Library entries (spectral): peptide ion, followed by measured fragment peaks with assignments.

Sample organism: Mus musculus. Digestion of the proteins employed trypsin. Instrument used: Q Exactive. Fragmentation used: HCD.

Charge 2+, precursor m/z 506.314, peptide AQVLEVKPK
120.081  9;
129.066  4;
129.102  100 "y1-18";
130.086  21 "y1-17";
136.076  20;
141.102  5;
147.113  27 "y1";
155.081  5;
157.097  9;
157.134  10;
158.092  8;
166.049  5;
168.077  8;
169.096  5;
173.092  10;
175.119  53;
181.061  8;
183.076  16 "b2-17";
183.113  12;
185.129  5;
185.165  5;
194.081  8;
198.087  5;
200.103  36 "b2";
200.136  6;
201.124  8;
211.107  15;
213.159  5;
215.138  6;
216.097  8;
218.143  5;
226.118  8;
226.155  6 "y2-18";
228.134  25;
228.170  8;
240.098  11;
240.134  5;
243.134  9;
244.166  17 "y2";
258.145  7;
262.138  7;
288.202  5;
299.172  7 "b3";
301.060  5;
303.214  24;
342.203  12;
369.137  5;
372.260  5 "y3";
375.232  6;
439.271  6;
456.292  30;
490.265  4;
527.329  26;
600.373  5 "y5";
605.286  6;
656.372  19;
713.456  10 "y6";
766.427  5;
767.405  10;
771.406  6;
777.372  4;
784.431  46;
812.538  7;
895.463  8
How sure: 0.99

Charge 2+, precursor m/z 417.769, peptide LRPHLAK
120.081  15;
126.055  15;
129.066  5;
129.102  100 "y1-18";
130.086  44 "y1-17";
132.065  40;
136.075  11;
141.102  5;
143.118  5;
145.061  9;
147.113  49 "y1";
155.081  5;
155.118  5;
157.133  6;
158.092  10;
159.076  10;
167.117  6;
168.078  5;
173.056  7;
173.092  5;
175.119  71;
181.061  4;
185.129  4;
187.145  8;
195.112  18;
199.072  4;
199.108  4;
200.139  11 "y2-18";
201.123  7 "y2-17";
210.088  6;
212.139  8;
217.255  24;
218.150  41 "y2";
226.118  6;
226.155  5;
228.098  6;
235.120  12;
245.077  6;
245.149  36;
253.166  20 "b2-17";
270.192  11 "b2";
272.172  6;
317.219  6;
328.963  5;
344.144  4;
344.977  6;
345.977  7;
346.974  44;
400.229  13;
400.987  7;
446.260  6;
476.310  7 "a4";
504.303  40 "b4";
530.306  4;
561.290  16;
565.349  5 "y5";
589.394  13 "a5";
617.387  14 "b5";
660.429  6 "a6";
662.335  5;
663.349  5;
686.388  6;
688.428  9 "b6";
783.437  12
How sure: 0.90